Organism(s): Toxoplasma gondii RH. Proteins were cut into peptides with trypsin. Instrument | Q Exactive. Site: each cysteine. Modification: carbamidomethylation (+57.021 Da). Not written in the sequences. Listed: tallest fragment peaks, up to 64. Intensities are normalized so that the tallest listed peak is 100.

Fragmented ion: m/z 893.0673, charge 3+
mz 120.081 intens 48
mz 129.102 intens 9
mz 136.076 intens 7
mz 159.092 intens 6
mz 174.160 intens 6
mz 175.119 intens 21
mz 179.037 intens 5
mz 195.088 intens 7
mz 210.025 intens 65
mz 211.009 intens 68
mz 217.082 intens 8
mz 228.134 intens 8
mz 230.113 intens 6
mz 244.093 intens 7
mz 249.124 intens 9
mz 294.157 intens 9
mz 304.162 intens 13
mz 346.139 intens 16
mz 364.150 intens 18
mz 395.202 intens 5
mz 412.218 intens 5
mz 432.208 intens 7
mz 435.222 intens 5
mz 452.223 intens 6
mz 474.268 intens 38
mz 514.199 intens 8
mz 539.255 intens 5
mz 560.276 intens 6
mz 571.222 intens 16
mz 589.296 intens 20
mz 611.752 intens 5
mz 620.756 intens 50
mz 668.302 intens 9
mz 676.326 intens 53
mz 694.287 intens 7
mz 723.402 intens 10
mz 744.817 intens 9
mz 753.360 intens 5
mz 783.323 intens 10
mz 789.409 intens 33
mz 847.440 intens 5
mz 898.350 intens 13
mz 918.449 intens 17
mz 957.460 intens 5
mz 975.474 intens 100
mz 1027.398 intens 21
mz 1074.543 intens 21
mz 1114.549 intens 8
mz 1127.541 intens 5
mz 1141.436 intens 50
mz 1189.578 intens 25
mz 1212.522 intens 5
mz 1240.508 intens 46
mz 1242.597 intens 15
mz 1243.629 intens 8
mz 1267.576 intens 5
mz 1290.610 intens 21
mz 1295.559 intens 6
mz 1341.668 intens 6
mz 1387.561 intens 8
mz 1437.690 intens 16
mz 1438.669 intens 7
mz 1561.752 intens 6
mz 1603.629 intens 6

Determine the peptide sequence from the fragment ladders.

Precursor m/z 893.0673, charge 3+, neutral mass 2676.180 Da.

The y series goes from the C-terminus, and its starting value is water plus a proton (19.018):
y1 175.119: +156.101 = R
y2 304.162: +129.043 = E
y4 474.268: +170.106 = a gap that fits A + V, or G + L/I (order open)
y5 589.296: +115.028 = D
y6 676.326: +87.030 = S
y7 789.409: +113.083 = L/I
y8 918.449: +129.040 = E
y9 975.474: +57.025 = G
y10 1074.543: +99.069 = V
y11 1189.578: +115.035 = D
y12 1290.610: +101.032 = T
y13 1437.690: +147.080 = F
From the last y ion to the intact peptide (MH+): 1239.50 = a gap of unknown composition

The b series goes from the N-terminus, and its starting value is a proton (1.007):
b2 195.088: +194.081 = a gap that fits G + H (order open)
b3 294.157: +99.069 = V
b4 395.202: +101.045 = T
b5 452.223: +57.021 = G
b6 539.255: +87.032 = S
b7 668.302: +129.047 = E
b8 783.323: +115.021 = D
b9 898.350: +115.027 = D
b10 1027.398: +129.048 = E
b11 1141.436: +114.038 = N
b12 1240.508: +99.072 = V
b13 1387.561: +147.053 = F
b15 1603.629: +216.068 = a gap that fits D + T, or E + S (order open)

So far the sequence reads (194.081 Da)VTGSEDDENVFTDVGELSD(170.106 Da)ER, with masses in place of the unread parts. Read L as L or I.

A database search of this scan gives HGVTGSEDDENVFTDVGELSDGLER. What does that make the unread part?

Gap 194.081 -> HG (194.080)
Gap 170.106 -> GL (170.106)
The whole peptide comes to 2676.179 Da, against 2676.180 measured.

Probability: 99%
Interpreted peaks: 175.119 -> y_1, 304.162 -> y_2, 474.268 -> y_4, 589.296 -> y_5, 676.326 -> y_6, 789.409 -> y_7, 918.449 -> y_8, 975.474 -> y_9, 1074.543 -> y_10, 1189.578 -> y_11, 1290.610 -> y_12, 1437.690 -> y_13, 195.088 -> b_2, 294.157 -> b_3, 395.202 -> b_4, 452.223 -> b_5, 539.255 -> b_6, 668.302 -> b_7, 783.323 -> b_8, 898.350 -> b_9, 1027.398 -> b_10, 514.199 -> b_10^2, 1141.436 -> b_11, 571.222 -> b_11^2, 1240.508 -> b_12, 620.756 -> b_12^2, 1387.561 -> b_13, 694.287 -> b_13^2, 744.817 -> b_14^2, 1603.629 -> b_15, 957.460 -> y_9-18, 611.752 -> b_12-18^2, 217.082 -> int SE, 244.093 -> int EN, 249.124 -> int FT, 346.139 -> int FTD-18, 364.150 -> int FTD, 120.081 -> imm(F)